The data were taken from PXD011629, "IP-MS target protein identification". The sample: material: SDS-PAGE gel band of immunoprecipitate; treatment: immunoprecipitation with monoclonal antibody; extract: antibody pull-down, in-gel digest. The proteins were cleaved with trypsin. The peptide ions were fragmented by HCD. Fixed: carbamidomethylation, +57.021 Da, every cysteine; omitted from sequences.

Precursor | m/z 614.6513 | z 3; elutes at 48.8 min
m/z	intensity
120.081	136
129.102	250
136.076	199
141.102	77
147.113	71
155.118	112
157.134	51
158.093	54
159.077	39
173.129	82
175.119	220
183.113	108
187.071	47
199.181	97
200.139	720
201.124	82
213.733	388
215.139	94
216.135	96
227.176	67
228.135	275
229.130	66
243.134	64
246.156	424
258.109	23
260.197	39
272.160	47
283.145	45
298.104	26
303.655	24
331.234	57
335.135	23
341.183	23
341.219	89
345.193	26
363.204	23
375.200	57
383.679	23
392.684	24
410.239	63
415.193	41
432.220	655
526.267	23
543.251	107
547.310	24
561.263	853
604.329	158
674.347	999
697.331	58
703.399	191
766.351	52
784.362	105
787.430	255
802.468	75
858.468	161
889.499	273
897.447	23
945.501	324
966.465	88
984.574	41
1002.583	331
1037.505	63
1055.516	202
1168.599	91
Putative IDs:
#1 SKFYGNSLSAILEGEAR, 0.99
Elemental formula: C81H128N22O27; Theoretical neutral mass: 1840.9319 Da; Matched intensity: 65%; From protein: Oxysterol-binding protein-related protein 8 (OSBPL8, Q9BZF1); Protein positions: 540-556; Neutral mass: 1840.932 Da; Residues whose order the peaks leave open: S1-K2, G5-N6
Identified fragments: 674.347 is y6 | 561.263 is y5 | 432.220 is y4 | 246.156 is y2 | 945.501 is y9 | 787.430 is y7 | 175.119 is y1 | 1055.516 is b10 | 136.076 is imm. Y | 858.468 is y8 | 120.081 is imm. F | 183.113 is SL-H2O internal | 543.251 is y5-H2O | 784.362 is b7 | 199.181 is IL-CO internal | 216.135 is b2 | 215.139 is LE-CO internal | 1168.599 is b11 | 966.465 is b9-H2O | 173.129 is SL-CO internal | 201.124 is SL internal | 227.176 is IL internal | 229.130 is y2-NH3 | 243.134 is LE internal | 1037.505 is b10-H2O | 697.331 is b6 | 375.200 is y3 | 158.093 is y1-NH3 | 766.351 is b7-H2O | 272.160 is LSA internal | 187.071 is EG internal | 283.145 is b5-H2O^2 | 415.193 is y4-NH3 | 159.077 is SA internal | 345.193 is b3-H2O | 392.684 is b7^2 | 258.109 is GEA internal | 897.447 is b8 | 383.679 is b7-H2O^2 | 335.135 is YGN internal | 526.267 is b4 | 363.204 is b3